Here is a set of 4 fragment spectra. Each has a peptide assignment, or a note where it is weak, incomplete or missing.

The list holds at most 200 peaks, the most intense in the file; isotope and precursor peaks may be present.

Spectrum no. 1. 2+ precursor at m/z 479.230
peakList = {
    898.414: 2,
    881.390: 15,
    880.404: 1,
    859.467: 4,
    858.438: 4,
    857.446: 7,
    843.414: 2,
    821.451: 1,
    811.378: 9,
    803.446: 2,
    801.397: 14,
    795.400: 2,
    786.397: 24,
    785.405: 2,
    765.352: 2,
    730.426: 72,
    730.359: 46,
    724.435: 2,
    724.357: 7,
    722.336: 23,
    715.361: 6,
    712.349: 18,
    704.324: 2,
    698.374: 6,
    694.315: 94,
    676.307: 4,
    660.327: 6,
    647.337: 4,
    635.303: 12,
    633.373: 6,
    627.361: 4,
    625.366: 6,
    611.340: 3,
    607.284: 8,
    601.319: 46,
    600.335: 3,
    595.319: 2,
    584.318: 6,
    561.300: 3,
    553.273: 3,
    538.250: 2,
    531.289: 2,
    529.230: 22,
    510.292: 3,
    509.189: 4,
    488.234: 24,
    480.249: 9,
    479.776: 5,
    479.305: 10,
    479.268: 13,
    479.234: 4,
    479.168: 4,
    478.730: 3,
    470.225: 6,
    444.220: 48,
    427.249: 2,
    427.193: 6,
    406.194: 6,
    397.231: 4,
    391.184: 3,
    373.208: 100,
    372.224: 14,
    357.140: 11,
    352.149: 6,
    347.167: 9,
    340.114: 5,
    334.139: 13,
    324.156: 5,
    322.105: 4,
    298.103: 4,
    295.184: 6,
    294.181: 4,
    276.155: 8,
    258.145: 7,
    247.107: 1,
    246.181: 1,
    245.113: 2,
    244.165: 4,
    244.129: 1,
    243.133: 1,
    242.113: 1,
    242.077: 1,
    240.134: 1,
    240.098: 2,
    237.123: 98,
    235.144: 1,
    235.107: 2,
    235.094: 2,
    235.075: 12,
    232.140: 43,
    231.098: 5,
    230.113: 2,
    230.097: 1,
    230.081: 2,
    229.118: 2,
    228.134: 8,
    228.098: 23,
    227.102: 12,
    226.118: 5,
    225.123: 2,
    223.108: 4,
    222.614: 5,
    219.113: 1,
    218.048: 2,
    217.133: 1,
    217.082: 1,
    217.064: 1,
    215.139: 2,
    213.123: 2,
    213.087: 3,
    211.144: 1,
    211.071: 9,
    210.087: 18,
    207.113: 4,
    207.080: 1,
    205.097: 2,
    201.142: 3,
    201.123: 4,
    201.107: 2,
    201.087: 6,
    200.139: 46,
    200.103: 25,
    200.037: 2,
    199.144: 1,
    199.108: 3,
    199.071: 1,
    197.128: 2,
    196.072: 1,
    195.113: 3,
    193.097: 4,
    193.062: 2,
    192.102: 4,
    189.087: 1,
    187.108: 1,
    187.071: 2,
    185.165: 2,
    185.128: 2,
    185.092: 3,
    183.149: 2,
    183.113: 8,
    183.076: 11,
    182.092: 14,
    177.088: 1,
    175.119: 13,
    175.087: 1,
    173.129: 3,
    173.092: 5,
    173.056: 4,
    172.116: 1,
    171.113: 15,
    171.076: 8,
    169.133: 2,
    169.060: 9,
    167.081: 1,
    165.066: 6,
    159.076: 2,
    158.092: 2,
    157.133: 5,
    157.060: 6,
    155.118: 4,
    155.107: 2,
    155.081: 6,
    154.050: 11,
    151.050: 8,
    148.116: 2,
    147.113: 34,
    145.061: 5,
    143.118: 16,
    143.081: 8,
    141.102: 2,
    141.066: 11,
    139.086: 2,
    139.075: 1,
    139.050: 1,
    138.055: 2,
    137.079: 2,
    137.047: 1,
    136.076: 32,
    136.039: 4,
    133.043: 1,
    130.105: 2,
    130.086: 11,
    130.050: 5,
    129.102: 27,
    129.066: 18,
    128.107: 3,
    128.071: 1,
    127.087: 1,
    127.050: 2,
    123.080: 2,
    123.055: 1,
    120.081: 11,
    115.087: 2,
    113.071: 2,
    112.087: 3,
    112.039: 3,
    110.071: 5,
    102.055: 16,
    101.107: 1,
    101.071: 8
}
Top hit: (+42.01)-NAELDPEK - 70%
Assignments: imm(K) = 101.107 | imm(E) = 102.055 | a1 = 129.066 | y1-H2O = 129.102 | y1-NH3 = 130.086 | y1-H2O M+1 = 130.105 | y1 = 147.113 | y1 M+1 = 148.116 | b1 = 157.060 | a2 = 200.103 | a2 M+1 = 201.107 | b2-H2O = 210.087 | b2-NH3 = 211.071 | b2 = 228.098 | y2-H2O = 258.145 | y2 = 276.155 | b3-NH3 = 340.114 | b3 = 357.140 | y3 = 373.208 | b4 = 470.225 | y4 = 488.234 | y5 = 601.319 | y6-H2O = 712.349 | y6 = 730.359 | y7 = 801.397

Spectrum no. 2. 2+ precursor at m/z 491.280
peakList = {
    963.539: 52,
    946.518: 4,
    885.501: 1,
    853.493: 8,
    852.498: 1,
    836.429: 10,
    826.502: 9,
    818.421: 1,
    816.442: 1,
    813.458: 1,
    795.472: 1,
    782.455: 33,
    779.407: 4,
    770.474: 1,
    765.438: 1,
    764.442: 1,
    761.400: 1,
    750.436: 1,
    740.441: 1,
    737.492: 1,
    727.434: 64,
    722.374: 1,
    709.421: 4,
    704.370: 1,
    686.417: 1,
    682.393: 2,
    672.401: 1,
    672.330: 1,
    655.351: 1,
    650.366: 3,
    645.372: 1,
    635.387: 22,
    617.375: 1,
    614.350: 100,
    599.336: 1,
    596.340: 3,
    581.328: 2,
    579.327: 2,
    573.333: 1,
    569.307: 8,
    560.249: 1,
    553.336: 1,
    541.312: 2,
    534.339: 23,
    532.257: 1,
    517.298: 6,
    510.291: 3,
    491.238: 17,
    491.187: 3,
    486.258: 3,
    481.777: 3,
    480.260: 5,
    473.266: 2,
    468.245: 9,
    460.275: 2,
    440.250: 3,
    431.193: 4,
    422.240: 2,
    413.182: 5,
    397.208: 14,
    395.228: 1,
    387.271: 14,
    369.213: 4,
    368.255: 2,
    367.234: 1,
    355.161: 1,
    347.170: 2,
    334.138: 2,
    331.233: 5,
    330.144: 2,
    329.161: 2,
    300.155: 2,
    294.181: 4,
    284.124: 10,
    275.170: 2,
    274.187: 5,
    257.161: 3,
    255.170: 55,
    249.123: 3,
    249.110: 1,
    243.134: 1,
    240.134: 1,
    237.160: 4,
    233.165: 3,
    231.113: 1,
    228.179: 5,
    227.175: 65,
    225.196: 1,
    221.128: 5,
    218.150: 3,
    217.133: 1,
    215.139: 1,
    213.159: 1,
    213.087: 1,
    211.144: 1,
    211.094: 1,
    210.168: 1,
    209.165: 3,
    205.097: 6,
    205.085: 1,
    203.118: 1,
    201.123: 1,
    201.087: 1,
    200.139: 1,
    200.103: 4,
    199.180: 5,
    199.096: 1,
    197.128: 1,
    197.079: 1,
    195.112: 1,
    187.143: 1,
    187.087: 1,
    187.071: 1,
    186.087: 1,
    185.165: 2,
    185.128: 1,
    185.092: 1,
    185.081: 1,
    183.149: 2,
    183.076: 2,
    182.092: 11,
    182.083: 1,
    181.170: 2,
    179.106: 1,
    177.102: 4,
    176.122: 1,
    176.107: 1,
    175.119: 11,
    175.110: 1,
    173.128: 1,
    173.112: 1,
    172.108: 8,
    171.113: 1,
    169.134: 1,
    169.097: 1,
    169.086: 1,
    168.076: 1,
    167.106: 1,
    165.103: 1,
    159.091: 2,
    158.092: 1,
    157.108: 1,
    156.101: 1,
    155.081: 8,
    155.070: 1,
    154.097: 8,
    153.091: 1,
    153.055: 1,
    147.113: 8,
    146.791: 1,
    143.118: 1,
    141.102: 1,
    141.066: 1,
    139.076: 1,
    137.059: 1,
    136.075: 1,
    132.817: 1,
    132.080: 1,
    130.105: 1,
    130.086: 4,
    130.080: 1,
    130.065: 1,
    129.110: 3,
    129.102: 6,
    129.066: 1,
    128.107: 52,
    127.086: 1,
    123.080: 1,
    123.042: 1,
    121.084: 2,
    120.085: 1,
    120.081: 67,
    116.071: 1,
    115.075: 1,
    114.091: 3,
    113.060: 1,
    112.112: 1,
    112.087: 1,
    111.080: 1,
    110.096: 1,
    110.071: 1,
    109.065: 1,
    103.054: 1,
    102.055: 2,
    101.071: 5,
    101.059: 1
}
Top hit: QGLIFFQK isolated at M+1 - 60%
Assignments: a1 = 101.071 | imm(F) = 120.081 | imm(F) M+1 = 121.084 | y1-H2O = 129.102 | y1-NH3 = 130.086 | y1 = 147.113 | a2 = 158.092 | b2-H2O = 168.076 | b2 = 186.087 | y2-H2O = 257.161 | y2 = 275.170 | b4-NH3 = 395.228 | y3 = 422.240 | p-H2O++ = 481.777 | b5-H2O = 541.312 | y4 = 569.307 | y5 = 682.393 | y6 = 795.472 | b7-H2O = 816.442 | y7 = 852.498

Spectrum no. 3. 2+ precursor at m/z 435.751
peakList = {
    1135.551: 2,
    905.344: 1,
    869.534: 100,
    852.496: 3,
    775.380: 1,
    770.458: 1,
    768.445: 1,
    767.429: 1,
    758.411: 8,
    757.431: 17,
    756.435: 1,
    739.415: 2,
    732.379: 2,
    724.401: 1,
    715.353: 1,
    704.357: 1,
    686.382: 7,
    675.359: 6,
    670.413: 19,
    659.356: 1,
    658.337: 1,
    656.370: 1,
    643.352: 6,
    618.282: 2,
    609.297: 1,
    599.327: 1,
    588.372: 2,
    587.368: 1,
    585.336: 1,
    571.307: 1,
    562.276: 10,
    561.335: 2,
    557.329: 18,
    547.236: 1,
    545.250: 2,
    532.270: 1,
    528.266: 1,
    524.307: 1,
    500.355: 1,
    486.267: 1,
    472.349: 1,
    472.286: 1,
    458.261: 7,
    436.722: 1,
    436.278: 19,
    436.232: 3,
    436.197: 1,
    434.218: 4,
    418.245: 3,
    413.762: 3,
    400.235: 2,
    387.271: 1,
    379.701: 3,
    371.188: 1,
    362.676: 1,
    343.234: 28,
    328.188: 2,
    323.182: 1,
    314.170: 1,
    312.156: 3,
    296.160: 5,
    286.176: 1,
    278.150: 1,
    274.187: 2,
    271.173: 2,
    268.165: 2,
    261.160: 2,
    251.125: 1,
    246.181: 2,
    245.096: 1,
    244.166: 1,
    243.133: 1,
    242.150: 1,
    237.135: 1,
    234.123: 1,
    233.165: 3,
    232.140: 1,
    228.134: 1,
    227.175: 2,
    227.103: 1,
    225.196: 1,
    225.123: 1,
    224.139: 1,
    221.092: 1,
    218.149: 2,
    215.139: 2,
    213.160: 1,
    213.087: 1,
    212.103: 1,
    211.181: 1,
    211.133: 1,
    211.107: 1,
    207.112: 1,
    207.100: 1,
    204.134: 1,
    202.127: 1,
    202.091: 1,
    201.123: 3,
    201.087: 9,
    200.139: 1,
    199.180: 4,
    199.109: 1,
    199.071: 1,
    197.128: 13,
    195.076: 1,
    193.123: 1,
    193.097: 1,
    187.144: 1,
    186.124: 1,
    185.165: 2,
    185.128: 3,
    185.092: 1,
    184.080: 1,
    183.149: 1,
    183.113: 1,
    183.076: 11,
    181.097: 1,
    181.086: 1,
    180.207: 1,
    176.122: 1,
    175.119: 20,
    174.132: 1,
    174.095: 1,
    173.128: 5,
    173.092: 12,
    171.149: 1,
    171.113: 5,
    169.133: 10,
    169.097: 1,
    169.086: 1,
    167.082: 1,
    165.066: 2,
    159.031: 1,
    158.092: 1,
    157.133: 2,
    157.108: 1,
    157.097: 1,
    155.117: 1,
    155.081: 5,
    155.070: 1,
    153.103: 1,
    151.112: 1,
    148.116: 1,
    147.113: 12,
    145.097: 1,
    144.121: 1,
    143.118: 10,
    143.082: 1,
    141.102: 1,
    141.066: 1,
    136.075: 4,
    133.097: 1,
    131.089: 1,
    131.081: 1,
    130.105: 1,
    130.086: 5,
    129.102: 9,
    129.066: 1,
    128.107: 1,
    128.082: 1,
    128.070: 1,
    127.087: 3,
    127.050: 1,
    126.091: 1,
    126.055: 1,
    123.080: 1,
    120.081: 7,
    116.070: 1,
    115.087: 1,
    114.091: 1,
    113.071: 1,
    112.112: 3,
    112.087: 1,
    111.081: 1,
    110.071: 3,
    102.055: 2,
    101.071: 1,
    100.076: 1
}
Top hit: (+42.01)-ASLVDPVK - 85%
PTMs: acetylation on the N-terminus
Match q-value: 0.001
Assignments: y1-H2O = 129.102 | y1-NH3 = 130.086 | y1-H2O M+1 = 130.105 | y1-NH3 M+1 = 131.089 | y1 = 147.113 | y1 M+1 = 148.116 | a2 = 173.092 | a2 M+1 = 174.095 | b2-H2O = 183.076 | b2-H2O M+1 = 184.080 | b2 = 201.087 | b2 M+1 = 202.091 | y2 = 246.181 | a3 = 286.176 | b3-H2O = 296.160 | internal VDP = 312.156 | b3 = 314.170 | internal LVD = 328.188 | y3 = 343.234 | y4 = 458.261 | b5 = 528.266 | y5 = 557.329 | y6 = 670.413

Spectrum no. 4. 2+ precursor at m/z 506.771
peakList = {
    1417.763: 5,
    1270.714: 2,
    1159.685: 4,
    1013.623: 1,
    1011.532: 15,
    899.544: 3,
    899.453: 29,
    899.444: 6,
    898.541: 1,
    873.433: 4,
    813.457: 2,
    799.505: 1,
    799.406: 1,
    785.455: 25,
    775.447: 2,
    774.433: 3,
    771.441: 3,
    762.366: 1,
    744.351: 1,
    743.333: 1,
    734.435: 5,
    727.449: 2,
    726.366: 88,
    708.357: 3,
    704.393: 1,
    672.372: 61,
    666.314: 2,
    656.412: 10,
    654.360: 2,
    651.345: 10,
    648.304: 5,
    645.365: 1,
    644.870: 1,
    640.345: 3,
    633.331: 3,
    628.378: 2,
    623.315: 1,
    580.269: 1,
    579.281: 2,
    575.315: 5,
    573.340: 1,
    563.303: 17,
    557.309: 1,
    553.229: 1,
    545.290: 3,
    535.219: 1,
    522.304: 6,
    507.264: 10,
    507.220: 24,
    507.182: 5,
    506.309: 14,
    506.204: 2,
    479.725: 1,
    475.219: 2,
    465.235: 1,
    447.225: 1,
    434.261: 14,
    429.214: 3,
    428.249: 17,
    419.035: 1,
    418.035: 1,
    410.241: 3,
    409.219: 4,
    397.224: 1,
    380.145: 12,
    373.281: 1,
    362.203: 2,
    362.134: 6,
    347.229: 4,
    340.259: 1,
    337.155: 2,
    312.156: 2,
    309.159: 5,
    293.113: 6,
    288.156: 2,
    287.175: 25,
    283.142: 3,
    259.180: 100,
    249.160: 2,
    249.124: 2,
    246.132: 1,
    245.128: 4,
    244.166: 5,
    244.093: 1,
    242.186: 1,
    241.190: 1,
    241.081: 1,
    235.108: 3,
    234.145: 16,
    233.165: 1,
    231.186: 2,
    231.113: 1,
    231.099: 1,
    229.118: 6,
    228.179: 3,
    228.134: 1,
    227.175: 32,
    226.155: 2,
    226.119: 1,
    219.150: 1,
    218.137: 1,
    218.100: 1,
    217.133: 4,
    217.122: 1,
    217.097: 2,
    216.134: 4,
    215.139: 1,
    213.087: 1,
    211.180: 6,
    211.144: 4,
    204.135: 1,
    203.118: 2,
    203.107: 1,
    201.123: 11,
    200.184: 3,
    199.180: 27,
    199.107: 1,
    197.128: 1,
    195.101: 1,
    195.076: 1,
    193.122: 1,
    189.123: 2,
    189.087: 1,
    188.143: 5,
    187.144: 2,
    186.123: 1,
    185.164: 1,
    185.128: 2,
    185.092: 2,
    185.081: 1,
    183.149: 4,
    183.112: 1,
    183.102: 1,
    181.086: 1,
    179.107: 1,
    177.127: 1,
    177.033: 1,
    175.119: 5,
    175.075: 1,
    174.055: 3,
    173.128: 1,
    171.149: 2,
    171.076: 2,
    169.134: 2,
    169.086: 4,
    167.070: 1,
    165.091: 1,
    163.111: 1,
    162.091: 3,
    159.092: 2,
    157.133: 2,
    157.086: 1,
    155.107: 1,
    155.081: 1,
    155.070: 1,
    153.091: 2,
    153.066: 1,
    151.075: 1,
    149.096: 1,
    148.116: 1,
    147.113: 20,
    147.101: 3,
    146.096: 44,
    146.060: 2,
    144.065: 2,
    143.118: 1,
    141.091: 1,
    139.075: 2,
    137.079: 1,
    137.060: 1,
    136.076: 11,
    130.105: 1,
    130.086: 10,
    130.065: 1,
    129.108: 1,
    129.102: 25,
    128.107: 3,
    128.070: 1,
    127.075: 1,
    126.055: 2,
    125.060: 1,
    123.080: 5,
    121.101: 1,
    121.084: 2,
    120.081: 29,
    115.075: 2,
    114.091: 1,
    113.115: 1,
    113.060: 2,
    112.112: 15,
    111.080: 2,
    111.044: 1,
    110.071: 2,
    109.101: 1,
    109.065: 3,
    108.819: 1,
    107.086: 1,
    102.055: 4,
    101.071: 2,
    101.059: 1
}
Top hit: (+26.02)-LFYESLSK - 80%
Assignments: imm(E) = 102.055 | a1 = 112.112 | a1 M+1 = 113.115 | imm(F) = 120.081 | imm(F) M+1 = 121.084 | y1-H2O = 129.102 | y1-NH3 = 130.086 | imm(Y) = 136.076 | imm(Y) M+1 = 137.079 | y1 = 147.113 | y1 M+1 = 148.116 | internal SL-CO = 173.128 | internal SL-H2O = 183.112 | internal SL = 201.123 | y2-H2O = 216.134 | y2 = 234.145 | a2 = 259.180 | b2 = 287.175 | internal SLS = 288.156 | internal YE = 293.113 | y3 = 347.229 | internal YES-H2O = 362.134 | internal YES = 380.145 | y4 = 434.261 | y5-H2O = 545.290 | y5 = 563.303 | b4 = 579.281 | b5-H2O = 648.304 | b5 = 666.314 | y6-H2O = 708.357 | y6 = 726.366 | y7 = 873.433

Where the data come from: The sample was prepared from Nicotiana benthamiana. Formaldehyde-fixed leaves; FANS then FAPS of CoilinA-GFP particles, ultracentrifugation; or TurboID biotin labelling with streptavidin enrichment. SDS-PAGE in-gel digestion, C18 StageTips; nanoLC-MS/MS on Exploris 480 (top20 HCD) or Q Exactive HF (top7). Protein cleavage by trypsin. Fragments with a clear isotope pattern were recalculated as singly charged ions.